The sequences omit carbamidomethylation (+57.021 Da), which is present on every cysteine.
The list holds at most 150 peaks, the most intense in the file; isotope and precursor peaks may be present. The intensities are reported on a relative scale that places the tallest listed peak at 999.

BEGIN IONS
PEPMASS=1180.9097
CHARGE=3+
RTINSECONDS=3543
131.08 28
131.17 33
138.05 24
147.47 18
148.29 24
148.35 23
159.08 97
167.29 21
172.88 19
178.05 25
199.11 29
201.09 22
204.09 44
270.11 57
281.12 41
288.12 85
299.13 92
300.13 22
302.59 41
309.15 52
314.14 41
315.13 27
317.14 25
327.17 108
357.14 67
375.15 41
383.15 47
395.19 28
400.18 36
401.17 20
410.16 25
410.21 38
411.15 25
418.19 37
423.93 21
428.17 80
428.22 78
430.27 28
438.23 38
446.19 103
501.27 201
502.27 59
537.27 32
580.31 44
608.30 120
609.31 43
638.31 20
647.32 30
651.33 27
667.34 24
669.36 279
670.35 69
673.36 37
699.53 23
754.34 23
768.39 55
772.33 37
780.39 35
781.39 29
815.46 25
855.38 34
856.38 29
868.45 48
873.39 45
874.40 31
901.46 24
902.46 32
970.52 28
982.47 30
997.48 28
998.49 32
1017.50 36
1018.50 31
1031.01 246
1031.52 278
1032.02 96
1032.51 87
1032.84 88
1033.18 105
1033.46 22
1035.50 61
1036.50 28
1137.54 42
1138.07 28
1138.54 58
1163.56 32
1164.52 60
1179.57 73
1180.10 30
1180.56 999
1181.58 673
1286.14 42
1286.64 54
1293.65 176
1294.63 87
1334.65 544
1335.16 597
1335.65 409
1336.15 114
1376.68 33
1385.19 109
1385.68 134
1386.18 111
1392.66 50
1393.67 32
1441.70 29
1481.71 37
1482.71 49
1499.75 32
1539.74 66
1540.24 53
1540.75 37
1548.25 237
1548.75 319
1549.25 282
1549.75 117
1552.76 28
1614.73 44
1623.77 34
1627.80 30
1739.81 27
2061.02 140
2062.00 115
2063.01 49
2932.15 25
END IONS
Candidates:
1) SAESAPTQTPPAEAAAPPKDAASTPAQEAQPAPQEK: 0.99
Mods: none | Error: +1.6 ppm | Cleavages seen: 18 of 35 | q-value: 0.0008 | Source protein: glycogenin glucosyltransferase (GEV33_004062, A0A8J6HH77) | Species: Tenebrio molitor | Observed mass: 3539.707 Da | Stretches of unproven order: S1-A2, T7-Q8, P11-A12, E13-A16, P17-D20, S23-T24, P25-Q27, A29-Q30, P31-A32, P33-K36
What each peak is: 501.27 [y(4)]; 669.36 [y(6)]; 868.45 [y(8)]; 997.48 [y(9)]; 1293.65 [y(12)]; 647.32 [y(12)++]; 1481.71 [y(14)]; 1552.76 [y(15)]; 1623.77 [y(16)]; 2061.02 [y(20)]; 1031.01 [y(20)++]; 1286.14 [y(26)++]; 1334.65 [y(27)++]; 1385.19 [y(28)++]; 1499.75 [y(30)++]; 1548.25 [y(31)++]; 159.08 [b(2)]; 288.12 [b(3)]; 375.15 [b(4)]; 446.19 [b(5)]; 873.39 [b(9)]; 1138.54 [b(12)]; 651.33 [y(6)-H2O]; 780.39 [y(7)-NH3]; 638.31 [y(12)-H2O++]; 1376.68 [y(13)-H2O]; 1539.74 [y(31)-NH3++]; 270.11 [b(3)-H2O]; 357.14 [b(4)-H2O]; 428.17 [b(5)-H2O]; 754.34 [b(8)-H2O]; 855.38 [b(9)-H2O]; 856.38 [b(9)-NH3]; 131.08 [a(2)]; 418.19 [a(5)]; 199.11 [internal PT]; 201.09 [internal AE]; 309.15 [internal PTQ-H2O]; 327.17 [internal PTQ]; 395.19 [internal PPAE]; 400.18 [internal AQEA]; 428.22 [internal PTQT]; 438.23 [internal PPKD]; 537.27 [internal PPAEAA]; 580.31 [internal PPKDAA]; 502.27 [y(4) 13C]; 781.39 [y(7)-NH3 13C]; 998.49 [y(9) 13C]; 1031.52 [y(20)++ 13C]; 1032.02 [y(20)++ 13C2]; 1286.64 [y(26)++ 13C]; 1335.16 [y(27)++ 13C]; 1335.65 [y(27)++ 13C2]; 1336.15 [y(27)++ 13C3]; 1385.68 [y(28)++ 13C]; 1386.18 [y(28)++ 13C2]; 1482.71 [y(14) 13C]; 1540.24 [y(31)-NH3++ 13C]; 1548.75 [y(31)++ 13C]; 1549.25 [y(31)++ 13C2]; 1549.75 [y(31)++ 13C3]

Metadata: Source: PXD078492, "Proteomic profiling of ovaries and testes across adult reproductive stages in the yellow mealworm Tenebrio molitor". The sample under study is from Tenebrio molitor. Experimental condition: material: ovary; time: 1 days post-eclosion. Proteolysis was carried out with trypsin. Fragmentation: HCD; instrument: Q Exactive HF.